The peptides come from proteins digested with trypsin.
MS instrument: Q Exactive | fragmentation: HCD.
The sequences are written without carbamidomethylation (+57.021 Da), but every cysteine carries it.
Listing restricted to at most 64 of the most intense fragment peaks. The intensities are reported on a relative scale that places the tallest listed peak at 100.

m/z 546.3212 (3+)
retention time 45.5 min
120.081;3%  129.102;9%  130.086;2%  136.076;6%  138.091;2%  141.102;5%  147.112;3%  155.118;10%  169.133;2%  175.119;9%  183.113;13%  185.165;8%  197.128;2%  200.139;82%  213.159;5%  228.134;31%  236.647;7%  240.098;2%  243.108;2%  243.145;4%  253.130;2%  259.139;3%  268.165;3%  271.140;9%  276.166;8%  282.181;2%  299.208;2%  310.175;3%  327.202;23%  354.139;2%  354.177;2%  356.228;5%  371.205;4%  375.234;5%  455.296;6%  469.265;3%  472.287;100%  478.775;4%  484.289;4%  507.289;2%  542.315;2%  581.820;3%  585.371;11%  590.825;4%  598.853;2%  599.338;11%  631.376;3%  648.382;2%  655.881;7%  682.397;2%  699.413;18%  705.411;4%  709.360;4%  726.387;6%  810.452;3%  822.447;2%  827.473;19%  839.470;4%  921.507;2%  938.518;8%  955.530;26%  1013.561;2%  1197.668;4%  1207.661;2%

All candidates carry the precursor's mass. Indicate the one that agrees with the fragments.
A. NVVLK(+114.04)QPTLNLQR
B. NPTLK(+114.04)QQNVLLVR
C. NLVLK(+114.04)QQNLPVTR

Option C. Per candidate, the matched b and y ions number 1 for A, 2 for B and 15 for C.

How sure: 99%
Annotation: 169.133 -> int. PV-CO, 175.119 -> y1, 185.165 -> int. LV-CO, 197.128 -> int. PV, 200.139 -> a2, 213.159 -> int. LV, 228.134 -> b2, 236.647 -> y4^2+, 243.108 -> int. QN, 259.139 -> y2-NH3, 276.166 -> y2, 299.208 -> a3, 310.175 -> b3-NH3, 327.202 -> b3, 356.228 -> int. LK(+114.04), 371.205 -> int. K(+114.04)Q, 375.234 -> y3, 455.296 -> int. VLK(+114.04), 469.265 -> y8-H2O^2+, 472.287 -> y4, 484.289 -> int. LK(+114.04)Q, 585.371 -> y5, 590.825 -> y9-NH3^2+, 599.338 -> y9^2+, 655.881 -> y10^2+, 699.413 -> y6, 705.411 -> y11^2+, 810.452 -> y7-NH3, 827.473 -> y7, 921.507 -> b7-NH3, 955.530 -> y8, 1197.668 -> y9